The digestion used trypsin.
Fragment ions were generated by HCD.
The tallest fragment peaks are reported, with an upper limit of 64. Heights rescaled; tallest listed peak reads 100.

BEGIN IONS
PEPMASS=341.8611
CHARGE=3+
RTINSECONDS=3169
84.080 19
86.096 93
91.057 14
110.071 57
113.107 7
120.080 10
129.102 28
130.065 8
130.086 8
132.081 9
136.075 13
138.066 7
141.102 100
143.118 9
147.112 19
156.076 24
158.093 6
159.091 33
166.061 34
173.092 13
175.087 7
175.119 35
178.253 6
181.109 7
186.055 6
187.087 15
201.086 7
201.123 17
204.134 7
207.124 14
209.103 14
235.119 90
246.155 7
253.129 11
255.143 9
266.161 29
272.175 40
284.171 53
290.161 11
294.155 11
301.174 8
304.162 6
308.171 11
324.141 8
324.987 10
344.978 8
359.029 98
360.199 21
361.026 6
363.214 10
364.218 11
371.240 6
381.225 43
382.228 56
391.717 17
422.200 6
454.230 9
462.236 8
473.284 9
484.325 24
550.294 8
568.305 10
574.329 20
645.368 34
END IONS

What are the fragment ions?
L/I immonium	86.096
H immonium	110.071
y1-NH3+	158.093
y1+	175.119
y2+	246.155
int(GIH)	308.171
y3+	360.199
y7++	391.717
y4+	473.284
y5+	574.329
y6+	645.368

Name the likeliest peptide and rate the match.
AGIHATLNAR [high]

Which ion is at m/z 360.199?
The ion at m/z 360.199 is y3+, corresponding to the last 3 residues (NAR), charge 1+.

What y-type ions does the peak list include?
y1, y2, y3, y4, y5, y6 and y7.

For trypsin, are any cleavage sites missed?
No missed sites.